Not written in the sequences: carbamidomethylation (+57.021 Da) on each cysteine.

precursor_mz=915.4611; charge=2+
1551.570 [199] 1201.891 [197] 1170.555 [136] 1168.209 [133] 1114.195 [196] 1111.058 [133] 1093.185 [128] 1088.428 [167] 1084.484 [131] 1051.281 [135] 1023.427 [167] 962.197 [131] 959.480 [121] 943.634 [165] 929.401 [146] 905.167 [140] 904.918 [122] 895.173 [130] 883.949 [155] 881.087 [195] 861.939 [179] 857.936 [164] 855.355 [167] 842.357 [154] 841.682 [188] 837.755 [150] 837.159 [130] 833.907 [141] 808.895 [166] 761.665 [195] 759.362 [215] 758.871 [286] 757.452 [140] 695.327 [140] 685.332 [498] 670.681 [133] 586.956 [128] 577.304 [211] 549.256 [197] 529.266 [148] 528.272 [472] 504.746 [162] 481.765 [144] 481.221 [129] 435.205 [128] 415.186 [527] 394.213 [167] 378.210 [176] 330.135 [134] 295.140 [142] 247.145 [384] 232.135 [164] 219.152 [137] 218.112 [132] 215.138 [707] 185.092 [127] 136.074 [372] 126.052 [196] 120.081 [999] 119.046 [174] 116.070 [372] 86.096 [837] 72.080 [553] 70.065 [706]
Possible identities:
  DALDIEEGDLVQAFVVP (confidence 80%)
Measured neutral mass: 1828.908 Da
Peak identities:
1551.570 [199][?] 1201.891 [197][?] 1170.555 [136][b11] 1168.209 [133][?] 1114.195 [196][?] 1111.058 [133][?] 1093.185 [128][?] 1088.428 [167][?] 1084.484 [131][?] 1051.281 [135][?] 1023.427 [167][?] 962.197 [131][?] 959.480 [121][?] 943.634 [165][?] 929.401 [146][?] 905.167 [140][?] 904.918 [122][?] 895.173 [130][?] 883.949 [155][?] 881.087 [195][?] 861.939 [179][?] 857.936 [164][?] 855.355 [167][?] 842.357 [154][?] 841.682 [188][?] 837.755 [150][?] 837.159 [130][?] 833.907 [141][?] 808.895 [166][?] 761.665 [195][?] 759.362 [215][?] 758.871 [286][?] 757.452 [140][?] 695.327 [140][?] 685.332 [498][?] 670.681 [133][?] 586.956 [128][?] 577.304 [211][?] 549.256 [197][?] 529.266 [148][?] 528.272 [472][b5] 504.746 [162][?] 481.765 [144][?] 481.221 [129][?] 435.205 [128][?] 415.186 [527][b4] 394.213 [167][?] 378.210 [176][?] 330.135 [134][?] 295.140 [142][?] 247.145 [384][?] 232.135 [164][?] 219.152 [137][?] 218.112 [132][?] 215.138 [707][y2] 185.092 [127][?] 136.074 [372][?] 126.052 [196][?] 120.081 [999][Imm-F] 119.046 [174][?] 116.070 [372][y1] 86.096 [837][Imm-L/I] 72.080 [553][Imm-V] 70.065 [706][Imm-P]

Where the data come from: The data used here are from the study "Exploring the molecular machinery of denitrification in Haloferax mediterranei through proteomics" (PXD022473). This sample is of Haloferax mediterranei ATCC 33500 origin. Recorded for this sample: strain: R-4 (ATCC 33500); material: membrane fraction (detergent micelles); genotype: wild type; treatment: anaerobic with 50 mM nitrate (denitrifying); time: 6 days anaerobic incubation; medium: 20% salt water with 0.5% yeast extract; extract: Triton X-100 solubilised membrane proteins; method: reversed-phase peptide LC, positive ESI QTOF, Auto MS/MS. Proteins were cut into peptides with trypsin. Fragmentation method: CID.